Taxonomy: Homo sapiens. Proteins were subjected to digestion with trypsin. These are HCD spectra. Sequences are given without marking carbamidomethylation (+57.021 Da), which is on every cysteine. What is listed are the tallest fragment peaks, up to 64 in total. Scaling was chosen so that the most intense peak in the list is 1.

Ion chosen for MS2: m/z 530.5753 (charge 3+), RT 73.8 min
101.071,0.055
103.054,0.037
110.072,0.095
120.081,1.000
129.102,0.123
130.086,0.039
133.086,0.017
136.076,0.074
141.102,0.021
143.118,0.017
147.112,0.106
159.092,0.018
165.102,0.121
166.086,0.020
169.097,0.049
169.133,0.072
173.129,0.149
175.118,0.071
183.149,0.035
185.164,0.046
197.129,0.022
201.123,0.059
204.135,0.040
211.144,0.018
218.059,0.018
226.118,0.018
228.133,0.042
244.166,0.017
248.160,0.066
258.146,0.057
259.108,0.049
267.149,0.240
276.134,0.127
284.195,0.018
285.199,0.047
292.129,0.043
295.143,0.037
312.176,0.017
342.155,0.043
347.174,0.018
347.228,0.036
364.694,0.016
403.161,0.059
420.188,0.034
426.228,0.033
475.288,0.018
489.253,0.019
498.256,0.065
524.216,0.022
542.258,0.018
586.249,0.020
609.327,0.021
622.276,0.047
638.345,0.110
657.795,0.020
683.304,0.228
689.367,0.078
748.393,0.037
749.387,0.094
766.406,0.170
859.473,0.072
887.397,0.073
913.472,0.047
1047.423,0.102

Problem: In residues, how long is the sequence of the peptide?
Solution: The peptide is 13 residues long.

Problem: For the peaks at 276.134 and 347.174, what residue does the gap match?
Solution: The gap amounts to 71.040; the matching residue is alanine (A) at residue mass 71.037.

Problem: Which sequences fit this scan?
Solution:
- FQAPVCGFPCNHR, probability 99%

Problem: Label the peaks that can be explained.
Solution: 175.118 = y1 +R, 312.176 = y2 +H, 586.249 = y4 +CN, 683.304 = y5 +P, 342.155 = y5^2, 887.397 = y7 +GF, 1047.423 = y8 +C, 524.216 = y8^2, 622.276 = y10^2 +PV, 657.795 = y11^2 +A, 276.134 = b2 +FQ, 347.174 = b3 +A, 259.108 = b2-NH3, 141.102 = internal AP-CO, 169.097 = internal AP, 169.133 = internal PV-CO, 197.129 = internal PV, 218.059 = internal CG, 101.071 = imm. Q, 110.072 = imm. H, 120.081 = imm. F
Looks chimeric with: FFQYQVTK/2 at m/z 530.78, with 147.112 = y1, 248.160 = y2, 295.143 = b2, 347.228 = y3, 475.288 = y4, 638.345 = y5, 766.406 = y6, 913.472 = y7